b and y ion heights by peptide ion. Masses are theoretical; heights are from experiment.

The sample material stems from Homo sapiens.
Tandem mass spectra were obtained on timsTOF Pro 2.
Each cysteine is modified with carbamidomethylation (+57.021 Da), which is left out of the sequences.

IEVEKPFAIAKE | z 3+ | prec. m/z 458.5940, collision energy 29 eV
- (243.134 m/z, 10) b(2)
- (276.155 m/z, 26) y(2)
- (347.193 m/z, 43) y(3)
- (388.221 m/z, 37) y(7) 2+
- (452.269 m/z, 50) y(8) 2+
- (460.277 m/z, 42) y(4)
- (471.245 m/z, 12) b(4)
- (516.790 m/z, 15) y(9) 2+
- (531.314 m/z, 21) y(5)
- (566.324 m/z, 33) y(10) 2+
- (599.340 m/z, 6) b(5)
- (630.845 m/z, 49) y(11) 2+
- (678.382 m/z, 13) y(6)
- (775.435 m/z, 100) y(7)
- (903.530 m/z, 24) y(8)
- (914.498 m/z, 12) b(8)
- (1032.572 m/z, 15) y(9)
- (1131.641 m/z, 14) y(10)

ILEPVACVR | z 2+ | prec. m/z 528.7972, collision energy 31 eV
- (227.175 m/z, 15) b(2)
- (356.218 m/z, 12) b(3)
- (434.218 m/z, 25) y(3)
- (505.255 m/z, 47) y(4)
- (552.339 m/z, 12) b(5)
- (604.324 m/z, 17) y(5)
- (701.376 m/z, 100) y(6)
- (830.419 m/z, 28) y(7)
- (943.503 m/z, 13) y(8)

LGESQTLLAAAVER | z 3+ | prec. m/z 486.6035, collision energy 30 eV
- (474.267 m/z, 100) y(4)
- (515.246 m/z, 69) b(5)
- (545.304 m/z, 36) y(5)
- (616.294 m/z, 40) b(6)
- (616.341 m/z, 60) y(6)
- (729.378 m/z, 68) b(7)
- (729.425 m/z, 52) y(7)
- (842.509 m/z, 63) y(8)

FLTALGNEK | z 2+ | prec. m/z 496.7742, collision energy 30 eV
- (261.160 m/z, 9) b(2)
- (276.155 m/z, 6) y(2)
- (362.207 m/z, 7) b(3)
- (390.198 m/z, 12) y(3)
- (433.245 m/z, 5) b(4)
- (447.220 m/z, 20) y(4)
- (560.304 m/z, 38) y(5)
- (631.341 m/z, 19) y(6)
- (732.389 m/z, 100) y(7)
- (845.473 m/z, 8) y(8)
- (846.436 m/z, 3) b(8)

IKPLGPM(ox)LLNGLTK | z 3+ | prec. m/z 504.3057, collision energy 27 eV
- (361.245 m/z, 89) y(3)
- (501.786 m/z, 29) y(9) 2+
- (509.345 m/z, 66) b(5)
- (530.297 m/z, 100) y(10) 2+
- (532.309 m/z, 78) y(5)
- (635.365 m/z, 14) y(12) 2+
- (645.393 m/z, 74) y(6)
- (699.413 m/z, 14) y(13) 2+
- (753.433 m/z, 48) b(7)
- (758.477 m/z, 68) y(7)
- (866.517 m/z, 12) b(8)
- (905.512 m/z, 33) y(8)
- (1059.587 m/z, 38) y(10)

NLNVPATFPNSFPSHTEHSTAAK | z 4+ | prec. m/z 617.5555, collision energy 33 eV
- (218.150 m/z, 51) y(2)
- (441.246 m/z, 76) b(4)
- (534.757 m/z, 64) y(10) 2+
- (583.283 m/z, 100) y(11) 2+
- (609.336 m/z, 63) b(6)
- (614.326 m/z, 44) y(6)
- (710.383 m/z, 30) b(7)
- (805.882 m/z, 69) y(15) 2+
- (812.399 m/z, 46) b(15) 2+
- (844.416 m/z, 38) y(8)
- (857.452 m/z, 38) b(8)
- (1068.507 m/z, 34) y(10)
- (1165.560 m/z, 34) y(11)